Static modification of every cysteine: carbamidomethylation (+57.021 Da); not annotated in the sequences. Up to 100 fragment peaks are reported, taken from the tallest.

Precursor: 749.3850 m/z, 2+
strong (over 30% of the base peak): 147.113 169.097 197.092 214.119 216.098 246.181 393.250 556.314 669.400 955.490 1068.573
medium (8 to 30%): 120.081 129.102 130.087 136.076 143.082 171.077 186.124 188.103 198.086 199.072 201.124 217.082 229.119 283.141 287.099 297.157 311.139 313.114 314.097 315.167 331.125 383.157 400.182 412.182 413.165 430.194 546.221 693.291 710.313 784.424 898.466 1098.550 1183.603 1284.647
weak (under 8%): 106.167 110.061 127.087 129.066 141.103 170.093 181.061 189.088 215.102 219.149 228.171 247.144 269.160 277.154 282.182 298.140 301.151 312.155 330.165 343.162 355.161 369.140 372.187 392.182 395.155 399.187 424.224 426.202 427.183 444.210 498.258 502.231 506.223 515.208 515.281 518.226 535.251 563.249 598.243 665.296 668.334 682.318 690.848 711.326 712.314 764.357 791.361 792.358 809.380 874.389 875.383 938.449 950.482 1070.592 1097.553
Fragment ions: 147.113 -> y1+ +K | 246.181 -> y2+ +V | 393.250 -> y3+ +F | 556.314 -> y4+ +Y | 669.400 -> y5+ +L | 784.424 -> y6+ +D | 898.466 -> y7+ +N | 955.490 -> y8+ +G | 1068.573 -> y9+ +L | 1183.603 -> y10+ +D | 1284.647 -> y11+ +T | 214.119 -> b2+ +VN | 315.167 -> b3+ +T | 430.194 -> b4+ +D | 129.102 -> y1-H2O+ | 130.087 -> y1-NH3+ | 228.171 -> y2-H2O+ | 690.848 -> y12-H2O++ | 197.092 -> b2-NH3+ | 297.157 -> b3-H2O+ | 298.140 -> b3-NH3+ | 412.182 -> b4-H2O+ | 413.165 -> b4-NH3+ | 186.124 -> a2+ | 188.103 -> int. NT-CO | 189.088 -> int. TD-CO | 198.086 -> int. NT-H2O | 199.072 -> int. TD-H2O | 201.124 -> int. DL-CO | 216.098 -> int. NT | 217.082 -> int. TD | 219.149 -> int. FV-CO | 229.119 -> int. DL | 247.144 -> int. FV | 277.154 -> int. LY | 287.099 -> int. GND | 311.139 -> int. YF | 312.155 -> int. TDL-H2O | 313.114 -> int. NTD-H2O | 330.165 -> int. TDL | 331.125 -> int. NTD | 343.162 -> int. NDL | 392.182 -> int. DLY | 400.182 -> int. DLGN | 424.224 -> int. LYF | 444.210 -> int. NTDL | 506.223 -> int. NDLY | 120.081 -> imm F | 136.076 -> imm Y
Best hit: VNTDLGNDLYFVK
Estimated probability: 99%
Modified residues: none | Chemical formula: C68H104N16O22 | Calculated mass: 1496.7511 Da | Bonds covered: 11 of 12 | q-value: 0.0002 | Source protein: RNA polymerase-associated protein LEO1 (LEO1, Q8WVC0) | Species: Homo sapiens | Stretches of unproven order: V1-N2

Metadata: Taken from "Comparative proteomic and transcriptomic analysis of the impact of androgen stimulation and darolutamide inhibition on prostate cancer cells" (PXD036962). organism=Homo sapiens. Conditions of this sample: strain: VCaP; material: prostate cancer cell line. The protease here was trypsin. The instrument in this experiment was Q Exactive Plus; ions were fragmented by HCD.